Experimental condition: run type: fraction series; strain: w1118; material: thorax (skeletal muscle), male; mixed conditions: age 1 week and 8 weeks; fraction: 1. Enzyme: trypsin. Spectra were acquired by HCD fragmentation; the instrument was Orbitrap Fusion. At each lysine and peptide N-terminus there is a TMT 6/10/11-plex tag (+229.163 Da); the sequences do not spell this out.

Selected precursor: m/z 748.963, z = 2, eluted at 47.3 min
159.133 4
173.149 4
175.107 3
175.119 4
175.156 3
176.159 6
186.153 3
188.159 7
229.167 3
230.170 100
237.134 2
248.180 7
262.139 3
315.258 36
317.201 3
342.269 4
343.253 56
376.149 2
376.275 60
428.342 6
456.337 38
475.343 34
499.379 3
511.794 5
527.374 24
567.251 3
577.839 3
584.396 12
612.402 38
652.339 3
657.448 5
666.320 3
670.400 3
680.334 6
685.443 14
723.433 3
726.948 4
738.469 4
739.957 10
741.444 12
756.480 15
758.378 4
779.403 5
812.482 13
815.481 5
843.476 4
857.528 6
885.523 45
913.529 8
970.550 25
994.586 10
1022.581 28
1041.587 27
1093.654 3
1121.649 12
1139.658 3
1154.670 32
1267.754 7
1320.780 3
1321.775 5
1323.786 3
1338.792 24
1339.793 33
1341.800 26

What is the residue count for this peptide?
10 residues in total.

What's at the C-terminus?
Residue: lysine (K).

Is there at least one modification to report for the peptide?
Modifications to report: none.

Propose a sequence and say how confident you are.
ILAGTAEHVK, probability 99%

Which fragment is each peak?
intact tag 230.170, internal-HV 237.134, a1 315.258, b1 343.253, y1 376.275, a2 428.342, b2 456.337, y2 475.343, a3 499.379, b8²⁺ 511.794, b3 527.374, y9²⁺ 577.839, b4 584.396, y3 612.402, a5 657.448, b5 685.443, y4-H2O 723.433, b6-H2O 738.469, prec-H2O²⁺ 739.957, y4 741.444, b6 756.480, y5 812.482, a7 857.528, b7 885.523, y6 913.529, y7 970.550, a8 994.586, b8 1022.581, y8 1041.587, a9 1093.654, b9 1121.649, y9 1154.670

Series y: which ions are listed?
y1, y2, y3, y4, y5, y6, y7, y8 and y9.